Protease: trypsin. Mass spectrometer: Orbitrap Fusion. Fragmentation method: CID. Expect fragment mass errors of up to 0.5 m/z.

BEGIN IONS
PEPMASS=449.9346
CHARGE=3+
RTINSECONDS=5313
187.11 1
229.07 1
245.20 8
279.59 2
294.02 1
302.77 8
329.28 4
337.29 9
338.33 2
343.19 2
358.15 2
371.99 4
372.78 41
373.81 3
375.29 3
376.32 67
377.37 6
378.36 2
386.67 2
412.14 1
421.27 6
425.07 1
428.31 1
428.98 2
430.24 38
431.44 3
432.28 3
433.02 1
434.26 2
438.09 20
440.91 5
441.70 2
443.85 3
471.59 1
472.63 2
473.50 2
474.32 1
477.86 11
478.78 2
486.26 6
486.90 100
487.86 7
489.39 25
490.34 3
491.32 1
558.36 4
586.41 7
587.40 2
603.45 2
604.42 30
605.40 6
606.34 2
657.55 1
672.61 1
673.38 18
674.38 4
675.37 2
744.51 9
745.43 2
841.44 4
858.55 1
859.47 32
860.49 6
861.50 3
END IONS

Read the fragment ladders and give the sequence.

Precursor m/z = 449.9346, charge = 3+, neutral mass = 1346.782 Da.

y ions read from the C-terminal end; the starting point is water plus a proton (19.018):
y1 376.32: +357.30 = K(+229.16)
y2 489.39: +113.07 = L/I
y3 604.42: +115.03 = D
The gap from the last y ion to the whole peptide (MH+) is 743.37, which corresponds to an unassigned stretch

Take a proton (1.007) as the start and read the b series from the N-terminus:
b1 343.19: +342.18 = L/I with the terminal +229.16
b3 558.36: +215.17 = a gap that may be N + T, or Q + S (this step gives no order)
b4 673.38: +115.02 = D
b5 744.51: +71.13 = A
b6 859.47: +114.96 = D
Gap from the last b ion to MH+ - H2O: 470.31 = a gap that may be K(+229.16) + L/I (this step gives no order)

Together the steps give (+229.16)-L[215.17 Da]DADLK(+229.16), with each open stretch written as its mass. Mass does not tell L from I, so L stands for either.

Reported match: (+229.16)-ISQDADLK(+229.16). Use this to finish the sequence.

The gap of 215.17 is SQ, calculated 215.091.
Peptide mass: 1346.781 Da (calculated).

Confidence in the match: 99%
Fragment matches: 486.90 (b7++), 376.32 (y1), 372.78 (b5++), 430.24 (b6++ or b2), 859.47 (b6), 604.42 (y3), 489.39 (y2), 673.38 (b4), 477.86 (b7-H2O++), 337.29 (b4++), 744.51 (b5), 245.20 (y2++), 302.77 (y3++), 586.41 (y3-H2O), 421.27 (b6-H2O++), 605.40 (y3 isotope), 377.37 (y1 isotope), 860.49 (b6 isotope), 558.36 (b3), 841.44 (b6-H2O), 674.38 (b4 isotope), 490.34 (y2 isotope), 343.19 (b1), 745.43 (b5 isotope)